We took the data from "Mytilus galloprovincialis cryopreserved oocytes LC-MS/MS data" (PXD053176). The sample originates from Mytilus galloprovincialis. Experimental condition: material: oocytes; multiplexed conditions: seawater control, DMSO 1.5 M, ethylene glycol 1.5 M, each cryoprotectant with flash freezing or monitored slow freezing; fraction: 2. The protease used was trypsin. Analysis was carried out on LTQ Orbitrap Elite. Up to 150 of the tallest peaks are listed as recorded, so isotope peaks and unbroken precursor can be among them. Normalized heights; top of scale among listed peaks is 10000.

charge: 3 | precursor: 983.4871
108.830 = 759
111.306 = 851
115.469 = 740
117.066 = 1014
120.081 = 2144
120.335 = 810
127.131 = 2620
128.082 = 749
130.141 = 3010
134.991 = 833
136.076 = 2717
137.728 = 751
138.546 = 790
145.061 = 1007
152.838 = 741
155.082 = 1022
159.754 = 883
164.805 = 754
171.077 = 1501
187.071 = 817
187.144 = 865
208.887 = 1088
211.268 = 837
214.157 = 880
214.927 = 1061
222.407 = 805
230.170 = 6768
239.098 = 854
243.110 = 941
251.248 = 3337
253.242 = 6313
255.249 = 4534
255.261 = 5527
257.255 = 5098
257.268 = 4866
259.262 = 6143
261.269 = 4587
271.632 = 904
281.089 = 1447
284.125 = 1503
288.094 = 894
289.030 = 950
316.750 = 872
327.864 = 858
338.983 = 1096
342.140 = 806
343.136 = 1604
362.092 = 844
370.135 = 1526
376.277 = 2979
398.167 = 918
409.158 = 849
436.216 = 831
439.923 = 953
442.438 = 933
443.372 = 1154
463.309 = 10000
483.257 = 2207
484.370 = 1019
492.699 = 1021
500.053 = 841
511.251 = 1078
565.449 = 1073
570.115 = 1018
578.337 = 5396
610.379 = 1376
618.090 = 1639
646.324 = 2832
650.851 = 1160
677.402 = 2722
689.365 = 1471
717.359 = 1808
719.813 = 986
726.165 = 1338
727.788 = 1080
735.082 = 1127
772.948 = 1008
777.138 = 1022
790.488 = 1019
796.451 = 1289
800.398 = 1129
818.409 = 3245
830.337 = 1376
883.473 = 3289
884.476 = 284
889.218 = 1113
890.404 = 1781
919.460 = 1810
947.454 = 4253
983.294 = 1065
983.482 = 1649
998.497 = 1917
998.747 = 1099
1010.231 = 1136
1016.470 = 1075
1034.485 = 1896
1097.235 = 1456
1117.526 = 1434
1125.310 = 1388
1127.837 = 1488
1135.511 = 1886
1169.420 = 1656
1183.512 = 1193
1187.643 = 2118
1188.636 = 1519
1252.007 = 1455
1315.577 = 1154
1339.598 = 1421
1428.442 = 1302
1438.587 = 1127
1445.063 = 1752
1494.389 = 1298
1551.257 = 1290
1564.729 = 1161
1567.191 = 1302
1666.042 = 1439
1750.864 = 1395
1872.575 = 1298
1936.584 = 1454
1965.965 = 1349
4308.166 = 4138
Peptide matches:
1) [TMT6plex]-ETEGATESTFGYTSAPGEGGIVN[Deamidated]SK[TMT6plex] [99%]
PTMs: a TMT 6/10/11-plex tag on the N-terminus, deamidation on N23 and a TMT 6/10/11-plex tag on K25
Chemical formula: C121[13C]8H200N28[15N]2O48
Calculated mass: 2947.4340 Da
Mass error: +1.8 ppm
Explained intensity: 32%
Backbone bonds with an ion: 11 of 24
Protein match: Translocon-associated protein subunit beta (MGAL_10B021019, A0A8B6E3A2)
Residues: 170-194
Precursor neutral mass: 2947.439 Da
What each peak is: F immonium (120.08); reporter ion (127.13); reporter ion (130.14); Y immonium (136.08); whole tag (230.17); int PGE (284.13); y1 (376.28); int PGEGG (398.17); y2 (463.31); int PGEGGI (511.25); y3 (578.34); b4 (646.32); y4 (677.40); a5 (689.37); b5 (717.36); y5 (790.49); b6-H2O (800.40); b6 (818.41); a7 (919.46); b7 (947.45); prec+++ (983.48); b8-H2O (1016.47); b8 (1034.49); b9-H2O (1117.53); y10 (1187.64); y10 iso1 (1188.64)